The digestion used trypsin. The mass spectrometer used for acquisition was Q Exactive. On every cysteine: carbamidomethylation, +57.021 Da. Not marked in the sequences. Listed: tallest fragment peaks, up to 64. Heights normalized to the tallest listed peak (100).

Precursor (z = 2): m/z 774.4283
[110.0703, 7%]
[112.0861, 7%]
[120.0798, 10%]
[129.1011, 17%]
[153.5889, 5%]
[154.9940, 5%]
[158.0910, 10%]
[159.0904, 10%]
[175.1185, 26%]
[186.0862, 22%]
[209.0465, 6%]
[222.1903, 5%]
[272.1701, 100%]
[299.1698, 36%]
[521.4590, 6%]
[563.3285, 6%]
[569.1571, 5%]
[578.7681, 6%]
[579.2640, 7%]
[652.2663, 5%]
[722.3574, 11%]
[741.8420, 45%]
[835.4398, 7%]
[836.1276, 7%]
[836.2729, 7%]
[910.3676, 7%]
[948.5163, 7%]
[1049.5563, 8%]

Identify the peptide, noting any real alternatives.
NAIVTTLLTPHDPR
Match confidence: 0.99
Other contenders: nothing close

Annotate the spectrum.
imm. H = 110.0703, imm. R-NH3 = 112.0861, a2 = 158.0910, y1 = 175.1185, b2 = 186.0862, y2 = 272.1701, b3 = 299.1698, y6 = 722.3574, y7 = 835.4398, y8 = 948.5163, y9 = 1049.5563

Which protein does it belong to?
Membrane-bound lytic murein transglycosylase C (mltC, A0A0K2GB66), residues 141 to 154.

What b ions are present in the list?
b2 and b3.

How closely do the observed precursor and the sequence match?
Expected m/z 774.4306; deviation -3.0 ppm.

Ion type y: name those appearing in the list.
y1, y2, y6, y7, y8 and y9.